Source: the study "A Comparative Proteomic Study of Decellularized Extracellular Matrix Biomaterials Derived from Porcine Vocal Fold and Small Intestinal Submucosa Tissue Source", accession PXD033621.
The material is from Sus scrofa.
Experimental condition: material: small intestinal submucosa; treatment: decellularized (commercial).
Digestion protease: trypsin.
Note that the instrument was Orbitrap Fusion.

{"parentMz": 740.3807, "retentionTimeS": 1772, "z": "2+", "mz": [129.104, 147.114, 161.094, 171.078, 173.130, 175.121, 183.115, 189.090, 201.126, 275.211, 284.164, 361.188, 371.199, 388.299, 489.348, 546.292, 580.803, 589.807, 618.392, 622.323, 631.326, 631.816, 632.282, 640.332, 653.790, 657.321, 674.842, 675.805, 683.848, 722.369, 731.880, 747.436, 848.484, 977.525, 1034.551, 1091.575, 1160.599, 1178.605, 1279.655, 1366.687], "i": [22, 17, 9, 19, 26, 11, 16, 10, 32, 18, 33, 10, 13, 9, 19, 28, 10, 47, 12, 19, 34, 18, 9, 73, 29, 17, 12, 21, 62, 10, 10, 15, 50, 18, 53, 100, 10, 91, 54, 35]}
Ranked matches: {"ISTSGGETEETLKK": "secure, 99%"}
PTMs: none | Chemical formula: C61H106N16O26 | Calculated mass: 1478.7464 Da | Mass error: +0.3 ppm | Share of listed intensity explained: 88% | Bonds covered: 13 of 13 | Neutral mass: 1478.747 Da | Order not shown by the fragments: none
Peaks accounted for: 129.104 y1-H2O+, 147.114 y1+, 161.094 internal ST-CO, 171.078 internal ST-H2O, 173.130 a2+, 183.115 b2-H2O+, 189.090 internal ST, 201.126 b2+, 275.211 y2+, 284.164 b3-H2O+, 371.199 b4-H2O+, 388.299 y3+, 489.348 y4+, 546.292 y10++, 580.803 y11-H2O++, 589.807 y11++, 618.392 y5+, 631.326 y12-H2O++, 631.816 y12-NH3++, 640.332 y12++, 674.842 y13-H2O++, 683.848 y13++, 731.880 prec-NH3++, 747.436 y6+, 848.484 y7+, 977.525 y8+, 1034.551 y9+, 1091.575 y10+, 1160.599 y11-H2O+, 1178.605 y11+, 1279.655 y12+, 1366.687 y13+